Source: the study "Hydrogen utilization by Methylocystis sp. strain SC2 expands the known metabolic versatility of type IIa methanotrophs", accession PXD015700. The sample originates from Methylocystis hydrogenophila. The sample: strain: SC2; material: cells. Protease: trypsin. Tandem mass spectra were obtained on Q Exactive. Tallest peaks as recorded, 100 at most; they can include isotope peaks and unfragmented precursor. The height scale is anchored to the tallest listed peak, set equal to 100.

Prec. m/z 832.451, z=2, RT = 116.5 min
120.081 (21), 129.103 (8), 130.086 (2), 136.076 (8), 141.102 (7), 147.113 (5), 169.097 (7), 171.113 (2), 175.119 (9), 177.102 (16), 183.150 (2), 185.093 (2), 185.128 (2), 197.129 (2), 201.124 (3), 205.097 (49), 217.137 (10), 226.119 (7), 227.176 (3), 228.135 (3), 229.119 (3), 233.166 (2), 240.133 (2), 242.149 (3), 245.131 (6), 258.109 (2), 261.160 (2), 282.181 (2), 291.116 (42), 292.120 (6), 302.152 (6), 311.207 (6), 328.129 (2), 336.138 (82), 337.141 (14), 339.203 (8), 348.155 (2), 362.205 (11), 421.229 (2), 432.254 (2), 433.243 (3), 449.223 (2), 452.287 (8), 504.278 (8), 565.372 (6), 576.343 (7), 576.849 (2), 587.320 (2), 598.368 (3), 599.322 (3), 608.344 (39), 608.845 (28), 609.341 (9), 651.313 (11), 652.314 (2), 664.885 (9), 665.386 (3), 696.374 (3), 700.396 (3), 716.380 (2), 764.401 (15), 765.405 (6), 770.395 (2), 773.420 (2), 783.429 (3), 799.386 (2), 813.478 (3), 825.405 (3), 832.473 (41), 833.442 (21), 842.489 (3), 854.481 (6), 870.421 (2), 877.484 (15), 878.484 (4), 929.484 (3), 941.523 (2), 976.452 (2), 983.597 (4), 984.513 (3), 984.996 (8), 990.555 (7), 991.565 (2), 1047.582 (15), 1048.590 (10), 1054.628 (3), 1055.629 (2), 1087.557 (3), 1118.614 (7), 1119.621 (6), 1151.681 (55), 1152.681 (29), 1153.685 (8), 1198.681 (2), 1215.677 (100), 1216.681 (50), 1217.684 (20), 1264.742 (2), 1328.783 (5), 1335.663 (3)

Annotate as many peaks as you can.
120.081,imm(F)
129.103,y1-H2O+
130.086,y1-NH3+
141.102,int PA-CO
147.113,y1+
169.097,int PA
171.113,int GL
177.102,a2+
205.097,b2+
217.137,int ML-CO
226.119,int PAG
227.176,int LL
242.149,int AGL
245.131,int ML
282.181,int LPA
336.138,b3+
337.141,b3+ isotope
339.203,int LPAG
362.205,y3+
421.229,a4+
433.243,y4+
449.223,b4+
452.287,int PAGLL
504.278,y5+
565.372,int PAGLLL
576.343,y12-CH4SO++
576.849,y12-CH4SO++ isotope
587.320,y6-CH4SO+
608.344,y12++
608.845,y12++ isotope
609.341,y12++ 2nd isotope
651.313,y6+
652.314,y6+ isotope
664.885,y13++
665.386,y13++ isotope
700.396,y7-CH4SO+
764.401,y7+
765.405,y7+ isotope
877.484,y8+
878.484,y8+ isotope
990.555,y9+
991.565,y9+ isotope
1047.582,y10+
1048.590,y10+ isotope
1054.628,y11-CH4SO+
1055.629,y11-CH4SO+ isotope
1118.614,y11+
1119.621,y11+ isotope
1151.681,y12-CH4SO+
1152.681,y12-CH4SO+ isotope
1153.685,y12-CH4SO+ 2nd isotope
1215.677,y12+
1216.681,y12+ isotope
1217.684,y12+ 2nd isotope

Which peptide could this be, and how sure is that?
- GFMLPAGLLLM[Oxidation]AASQK (very high, 99%)

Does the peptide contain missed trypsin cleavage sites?
None were missed.

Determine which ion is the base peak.
m/z 1215.677 represents y12+, namely the last 12 residues (PAGLLLMAASQK), charge 1+.

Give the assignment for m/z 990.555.
You are looking at y9+ at m/z 990.555, which corresponds to the last 9 residues (LLLMAASQK), charge 1+.